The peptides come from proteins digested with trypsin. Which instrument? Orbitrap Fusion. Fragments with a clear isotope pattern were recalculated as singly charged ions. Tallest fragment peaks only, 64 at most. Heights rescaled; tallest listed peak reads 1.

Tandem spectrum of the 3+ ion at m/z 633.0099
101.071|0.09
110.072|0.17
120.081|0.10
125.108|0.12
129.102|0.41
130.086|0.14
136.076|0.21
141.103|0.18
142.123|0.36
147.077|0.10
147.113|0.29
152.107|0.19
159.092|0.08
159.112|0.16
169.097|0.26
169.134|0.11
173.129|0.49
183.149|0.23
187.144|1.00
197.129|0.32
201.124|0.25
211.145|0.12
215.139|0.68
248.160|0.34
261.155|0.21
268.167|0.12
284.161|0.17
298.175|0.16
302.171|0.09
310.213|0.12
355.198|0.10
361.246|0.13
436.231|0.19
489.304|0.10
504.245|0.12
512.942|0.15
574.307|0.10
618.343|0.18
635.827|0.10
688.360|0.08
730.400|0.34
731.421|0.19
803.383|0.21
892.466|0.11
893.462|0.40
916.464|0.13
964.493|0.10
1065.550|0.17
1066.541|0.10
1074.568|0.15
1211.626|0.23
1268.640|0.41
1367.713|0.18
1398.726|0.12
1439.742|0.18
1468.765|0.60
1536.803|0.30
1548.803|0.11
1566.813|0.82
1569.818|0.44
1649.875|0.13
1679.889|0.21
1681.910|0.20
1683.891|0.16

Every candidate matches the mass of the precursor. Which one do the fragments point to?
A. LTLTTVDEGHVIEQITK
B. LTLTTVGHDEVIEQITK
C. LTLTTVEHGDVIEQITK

It's B: LTLTTVGHDEVIEQITK. Matches (b and y ions) = 14 for A, 16 for B and 14 for C.

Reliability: good
Peak assignments:
  101.071 Q immonium
  110.072 H immonium
  129.102 y1-H2O
  130.086 y1-NH3
  147.113 y1
  173.129 int. TV-CO
  187.144 a2
  197.129 b2-H2O
  201.124 int. TV
  215.139 b2
  248.160 y2
  284.161 int. TTV-H2O
  302.171 int. TTV
  310.213 b3-H2O
  361.246 y3
  489.304 y4
  618.343 y5
  731.421 y6
  892.466 y16(2+)
  1074.568 y9
  1211.626 y10
  1268.640 y11
  1367.713 y12
  1468.765 y13
  1536.803 b14
  1569.818 y14
  1649.875 b15